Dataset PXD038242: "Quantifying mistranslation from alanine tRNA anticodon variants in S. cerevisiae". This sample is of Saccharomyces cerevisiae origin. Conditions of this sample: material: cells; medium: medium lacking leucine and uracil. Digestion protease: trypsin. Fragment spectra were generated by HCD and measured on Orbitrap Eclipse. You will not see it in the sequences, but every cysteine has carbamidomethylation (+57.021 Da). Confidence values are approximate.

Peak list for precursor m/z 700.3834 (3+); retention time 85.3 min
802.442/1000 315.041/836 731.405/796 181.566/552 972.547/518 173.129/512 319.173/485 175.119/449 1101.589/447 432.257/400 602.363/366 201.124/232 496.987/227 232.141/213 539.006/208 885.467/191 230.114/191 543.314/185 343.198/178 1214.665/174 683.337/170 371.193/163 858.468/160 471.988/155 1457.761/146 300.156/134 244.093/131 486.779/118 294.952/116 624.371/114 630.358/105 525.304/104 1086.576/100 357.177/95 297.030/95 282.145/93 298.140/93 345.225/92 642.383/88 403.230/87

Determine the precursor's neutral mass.
2098.128 Da, from (m/z − 1.00728) × 3.

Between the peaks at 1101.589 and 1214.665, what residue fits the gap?
Taking the difference yields 113.076, in agreement with leucine or isoleucine (L/I), residue mass 113.084.

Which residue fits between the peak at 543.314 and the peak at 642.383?
That is a gap of 99.069, so it matches valine (V) (residue mass 99.068).

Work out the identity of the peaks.
m/z 175.12: y1 +R
m/z 232.14: y2 +G
m/z 319.17: y3 +S
m/z 432.26: y4 +L
m/z 602.36: y5 +K[Acetyl]
m/z 731.41: y6 +E
m/z 802.44: y7 +A
m/z 972.55: y8 +K[Acetyl]
m/z 486.78: y8++
m/z 1101.59: y9 +E
m/z 1214.67: y10 +L
m/z 1457.76: y12 +NE
m/z 201.12: b2 +TV
m/z 543.31: b5 +TQL
m/z 642.38: b6 +V
m/z 885.47: b8 +NE
m/z 525.30: b5-H2O
m/z 624.37: b6-H2O
m/z 173.13: a2
m/z 230.11: int. TQ
m/z 244.09: int. NE
m/z 282.15: int. EK[Acetyl]-H2O
m/z 300.16: int. EK[Acetyl]
m/z 343.20: int. TQL
m/z 357.18: int. NEL
m/z 371.19: int. EK[Acetyl]A

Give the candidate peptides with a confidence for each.
1. TVTQLVNELEK[Acetyl]AEK[Acetyl]LSGR (probable)

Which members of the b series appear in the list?
b2, b5, b6 and b8.

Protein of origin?
tRNA ligase (TRL1, P09880), residues 10 to 27.

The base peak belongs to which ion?
m/z 802.442, ion y7, the last 7 residues (AEKLSGR), charge 1+.

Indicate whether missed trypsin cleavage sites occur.
No.